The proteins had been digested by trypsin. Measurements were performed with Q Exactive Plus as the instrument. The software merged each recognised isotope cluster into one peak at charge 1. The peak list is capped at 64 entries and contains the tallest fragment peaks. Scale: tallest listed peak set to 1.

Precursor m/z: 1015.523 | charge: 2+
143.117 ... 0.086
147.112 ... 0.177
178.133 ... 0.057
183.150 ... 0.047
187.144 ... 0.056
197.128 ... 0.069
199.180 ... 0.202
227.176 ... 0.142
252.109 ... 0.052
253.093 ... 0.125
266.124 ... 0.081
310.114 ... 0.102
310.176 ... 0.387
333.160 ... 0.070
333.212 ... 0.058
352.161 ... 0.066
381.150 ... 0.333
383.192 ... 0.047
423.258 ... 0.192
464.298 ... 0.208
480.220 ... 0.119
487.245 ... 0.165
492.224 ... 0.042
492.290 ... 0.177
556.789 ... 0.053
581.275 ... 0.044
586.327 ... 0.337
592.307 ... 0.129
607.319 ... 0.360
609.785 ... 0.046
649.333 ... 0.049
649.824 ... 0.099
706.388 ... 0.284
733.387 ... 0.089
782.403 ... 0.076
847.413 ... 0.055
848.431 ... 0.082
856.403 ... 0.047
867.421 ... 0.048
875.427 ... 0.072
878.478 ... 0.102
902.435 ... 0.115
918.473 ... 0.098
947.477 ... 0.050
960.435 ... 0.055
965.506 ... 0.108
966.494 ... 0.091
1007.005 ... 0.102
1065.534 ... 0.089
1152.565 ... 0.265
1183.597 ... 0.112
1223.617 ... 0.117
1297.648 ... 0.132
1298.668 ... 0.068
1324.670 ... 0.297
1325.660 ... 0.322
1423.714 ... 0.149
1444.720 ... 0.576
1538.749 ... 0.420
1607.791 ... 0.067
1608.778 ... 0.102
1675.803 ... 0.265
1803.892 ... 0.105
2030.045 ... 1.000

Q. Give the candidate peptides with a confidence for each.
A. {"IIAGHDVTASFANFYLYK": "almost certain"}

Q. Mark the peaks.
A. 2030.045 precursor | 1444.720 b14 | 1538.749 y13 | 310.176 y2 | 607.319 b6 | 586.327 y4 | 381.150 internal AGHD | 1324.670 y11 | 706.388 b7 | 1152.565 y9 | 1675.803 y14 | 464.298 a5 | 199.180 a2 | 423.258 y3 | 147.112 y1 | 492.290 b5 | 1423.714 y12 | 227.176 b2 | 1297.648 b13 | 592.307 b12²⁺ | 253.093 internal HD | 480.220 internal FANF | 1223.617 y10 | 902.435 y16²⁺ | 1183.597 b12 | 965.506 b10 | 1803.892 y16 | 878.478 b9 | 310.114 internal GHD | 1007.005 precursor-NH3²⁺ | 918.473 y7 | 1065.534 y8 | 733.387 y5 | 266.124 internal AGH | 1607.791 b15 | 352.161 internal HDV | 556.789 b11²⁺ | 947.477 b10-H2O | 649.333 b13²⁺

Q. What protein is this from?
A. Alpha/beta hydrolase (SAMN05444388_10819, A0A1M5R5F9), residues 142 to 159.

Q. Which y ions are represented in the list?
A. y1, y2, y3, y4, y5, y7, y8, y9, y10, y11, y12, y13, y14 and y16.

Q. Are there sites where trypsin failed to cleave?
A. The peptide contains none.

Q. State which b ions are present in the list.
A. b2, b5, b6, b7, b9, b10, b11, b12, b13, b14 and b15.